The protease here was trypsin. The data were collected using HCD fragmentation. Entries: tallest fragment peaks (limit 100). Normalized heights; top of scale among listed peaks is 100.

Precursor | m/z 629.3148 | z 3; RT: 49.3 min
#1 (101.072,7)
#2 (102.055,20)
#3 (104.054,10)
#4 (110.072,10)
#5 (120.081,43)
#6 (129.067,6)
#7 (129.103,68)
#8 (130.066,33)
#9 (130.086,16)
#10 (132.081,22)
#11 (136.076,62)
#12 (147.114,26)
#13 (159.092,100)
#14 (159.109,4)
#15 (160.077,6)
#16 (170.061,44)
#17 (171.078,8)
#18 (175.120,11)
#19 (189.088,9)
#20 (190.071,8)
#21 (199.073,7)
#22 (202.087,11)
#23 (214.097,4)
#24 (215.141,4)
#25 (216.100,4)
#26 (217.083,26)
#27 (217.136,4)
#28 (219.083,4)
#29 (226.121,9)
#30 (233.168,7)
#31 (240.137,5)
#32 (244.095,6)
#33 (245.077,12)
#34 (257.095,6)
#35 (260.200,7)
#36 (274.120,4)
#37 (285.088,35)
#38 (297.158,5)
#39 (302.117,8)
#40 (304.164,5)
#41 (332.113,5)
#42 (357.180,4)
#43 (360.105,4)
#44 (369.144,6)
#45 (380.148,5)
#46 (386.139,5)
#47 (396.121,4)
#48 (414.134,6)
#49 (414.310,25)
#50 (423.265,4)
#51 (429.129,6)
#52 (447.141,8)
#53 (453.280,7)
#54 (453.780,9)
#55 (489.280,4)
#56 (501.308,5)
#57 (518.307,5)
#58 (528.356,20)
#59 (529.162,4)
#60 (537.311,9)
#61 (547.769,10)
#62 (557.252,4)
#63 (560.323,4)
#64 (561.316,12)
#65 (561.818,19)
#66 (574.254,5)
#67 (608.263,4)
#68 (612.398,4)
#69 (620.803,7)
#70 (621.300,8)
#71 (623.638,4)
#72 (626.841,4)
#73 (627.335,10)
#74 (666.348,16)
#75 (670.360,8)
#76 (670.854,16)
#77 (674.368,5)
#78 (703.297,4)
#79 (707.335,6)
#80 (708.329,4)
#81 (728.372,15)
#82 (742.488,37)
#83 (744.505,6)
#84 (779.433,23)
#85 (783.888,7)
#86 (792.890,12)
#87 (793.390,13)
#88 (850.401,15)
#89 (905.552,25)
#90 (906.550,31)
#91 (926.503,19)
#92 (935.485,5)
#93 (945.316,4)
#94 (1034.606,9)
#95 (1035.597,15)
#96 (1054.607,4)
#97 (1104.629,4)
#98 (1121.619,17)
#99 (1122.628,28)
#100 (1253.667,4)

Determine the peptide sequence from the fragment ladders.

With m/z 629.3148 and charge 3+, the precursor has a neutral mass of 1884.923 Da.

Starting from water plus a proton (19.018), the y series reads from the C-terminus:
y1 147.114: +128.096 = K
y2 260.200: +113.086 = L/I
y3 423.265: +163.065 = Y
y4 537.311: +114.046 = N
y5 666.348: +129.037 = E
y6 779.433: +113.085 = L/I
y7 926.503: +147.070 = F
y8 1054.607: +128.104 = K
Subtract the last y ion from the whole peptide (MH+): 831.32 = residues left unassigned

b ions, from the N-terminus, starting at a proton (1.007):
b2 217.083: +216.076 = possibly C + L/I, or D + T, or E + S (order not shown)
b(n) 574.254: +357.171 = residues left unassigned
b(n) 703.297: +129.043 = E

Given the precursor mass, the b ion at 703.297 and the y ion at 1054.607 break bonds that are 129.03 apart: E

Putting the steps together: (216.076 Da)(357.171 Da)EEKFLENYLK. This is not a full sequence. Mass does not tell L from I, so L stands for either.

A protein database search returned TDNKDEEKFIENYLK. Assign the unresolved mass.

TD accounts for the 216.076 gap (calc. 216.075).
NKD accounts for the 357.171 gap (calc. 357.165).
Its calculated mass is 1884.911 Da, and the precursor gives 1884.923.

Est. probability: 99%
Fragment ions: 147.114 (y1) | 260.200 (y2) | 423.265 (y3) | 537.311 (y4) | 666.348 (y5) | 779.433 (y6) | 926.503 (y7) | 1054.607 (y8) | 217.083 (b2) | 574.254 (b5) | 703.297 (b6) | 129.103 (y1-H2O) | 130.086 (y1-NH3) | 199.073 (b2-H2O) | 189.088 (a2) | 623.638 (prec-NH3+++) | 357.180 (internal IEN) | 102.055 (E immonium) | 120.081 (F immonium) | 136.076 (Y immonium)